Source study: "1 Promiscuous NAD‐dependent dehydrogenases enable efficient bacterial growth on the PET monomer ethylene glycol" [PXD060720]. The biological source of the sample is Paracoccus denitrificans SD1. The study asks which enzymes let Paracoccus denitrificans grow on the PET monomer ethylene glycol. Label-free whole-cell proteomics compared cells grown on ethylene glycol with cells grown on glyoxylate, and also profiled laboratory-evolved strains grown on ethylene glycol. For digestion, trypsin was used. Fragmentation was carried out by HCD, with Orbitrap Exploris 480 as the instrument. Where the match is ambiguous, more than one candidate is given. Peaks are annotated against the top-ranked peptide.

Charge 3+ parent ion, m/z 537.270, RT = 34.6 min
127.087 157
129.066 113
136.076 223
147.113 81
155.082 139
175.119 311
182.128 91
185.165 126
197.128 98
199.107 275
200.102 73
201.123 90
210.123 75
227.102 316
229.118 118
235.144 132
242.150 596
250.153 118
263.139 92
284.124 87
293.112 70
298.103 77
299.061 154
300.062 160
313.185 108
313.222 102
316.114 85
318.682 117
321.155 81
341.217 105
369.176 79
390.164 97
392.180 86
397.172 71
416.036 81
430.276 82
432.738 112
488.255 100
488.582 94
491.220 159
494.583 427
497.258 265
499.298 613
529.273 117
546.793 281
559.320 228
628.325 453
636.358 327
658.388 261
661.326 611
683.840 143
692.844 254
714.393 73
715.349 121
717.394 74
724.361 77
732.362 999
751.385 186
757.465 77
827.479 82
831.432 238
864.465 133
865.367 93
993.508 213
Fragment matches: 175.12: y(1)+ +R, 499.30: y(4)+ +PVQ, 250.15: y(4)++, 636.36: y(5)+ +H, 318.68: y(5)++, 751.39: y(6)+ +D, 864.47: y(7)+ +I, 432.74: y(7)++, 993.51: y(8)+ +E, 497.26: y(8)++, 546.79: y(9)++ +V, 628.33: y(10)++ +Y, 692.84: y(11)++ +E, 494.58: y(12)+++ +P, 129.07: b(2)+ +AG, 488.26: y(8)-H2O++, 683.84: y(11)-H2O++, 732.36: y(12)-H2O++, 127.09: GP-CO internal, 155.08: GP internal, 197.13: PV internal, 199.11: PE-CO internal, 201.12: VE-CO internal, 227.10: PE internal, 229.12: VE internal, 235.14: YV-CO internal, 263.14: YV internal, 284.12: GPE internal, 293.11: EY internal, 390.16: PEY internal, 392.18: EYV internal, 136.08: immonium Y
ID: AGPEYVEIDHPVQR
Estimated probability: 99%
Chemical formula: C71H108N20O23
Calculated mass: 1608.7896 Da
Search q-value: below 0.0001
Taxon: Paracoccus denitrificans
Observed mass: 1608.788 Da
Order not shown by the fragments: A1-G2, P11-Q13